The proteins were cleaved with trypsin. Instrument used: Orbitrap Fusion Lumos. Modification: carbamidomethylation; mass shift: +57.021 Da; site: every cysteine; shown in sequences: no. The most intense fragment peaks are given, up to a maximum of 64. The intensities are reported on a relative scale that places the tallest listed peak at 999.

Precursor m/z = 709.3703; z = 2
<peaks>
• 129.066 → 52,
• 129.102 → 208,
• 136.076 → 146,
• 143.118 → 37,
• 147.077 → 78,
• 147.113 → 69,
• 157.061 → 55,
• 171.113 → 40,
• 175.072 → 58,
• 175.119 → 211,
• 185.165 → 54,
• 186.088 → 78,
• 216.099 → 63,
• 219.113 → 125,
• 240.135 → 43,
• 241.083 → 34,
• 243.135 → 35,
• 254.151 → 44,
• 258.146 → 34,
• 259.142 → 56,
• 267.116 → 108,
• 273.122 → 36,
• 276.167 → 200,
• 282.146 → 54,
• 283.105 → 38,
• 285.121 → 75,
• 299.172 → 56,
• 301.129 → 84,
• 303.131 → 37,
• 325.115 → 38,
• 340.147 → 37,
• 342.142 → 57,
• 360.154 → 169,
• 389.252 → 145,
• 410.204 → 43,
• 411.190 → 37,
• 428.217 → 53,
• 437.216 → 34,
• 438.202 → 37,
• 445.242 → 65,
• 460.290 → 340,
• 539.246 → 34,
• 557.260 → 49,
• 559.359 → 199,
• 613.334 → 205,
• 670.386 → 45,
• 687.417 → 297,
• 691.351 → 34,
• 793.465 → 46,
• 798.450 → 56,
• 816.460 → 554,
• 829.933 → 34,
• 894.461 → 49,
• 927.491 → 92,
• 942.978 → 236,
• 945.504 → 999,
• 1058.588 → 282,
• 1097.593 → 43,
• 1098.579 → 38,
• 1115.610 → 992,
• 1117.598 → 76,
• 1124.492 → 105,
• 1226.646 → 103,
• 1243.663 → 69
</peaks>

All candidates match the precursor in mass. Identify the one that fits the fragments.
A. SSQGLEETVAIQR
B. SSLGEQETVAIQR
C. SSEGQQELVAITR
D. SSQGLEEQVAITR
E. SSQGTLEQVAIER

D.

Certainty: secure
Annotated peaks:
945.504	y8+
1115.610	y10+
816.460	y7+
460.290	y4+
687.417	y6+
1058.588	y9+
175.119	y1+
613.334	y11-H2O++
276.167	y2+
559.359	y5+
360.154	b4+
389.252	y3+
1226.646	y11-NH3+
927.491	y8-H2O+
186.088	internal QG
147.077	a2+
285.121	b3-H2O+
1243.663	y11+
216.099	internal SQ
175.072	b2+
342.142	b4-H2O+
798.450	y7-H2O+
299.172	internal QGL
259.142	y2-NH3+
157.061	b2-H2O+
428.217	internal QGLE
670.386	y6-NH3+
1097.593	y10-H2O+
171.113	internal GL
1098.579	y10-NH3+
303.131	b3+
143.118	internal GL-CO
273.122	internal SQG
243.135	internal LE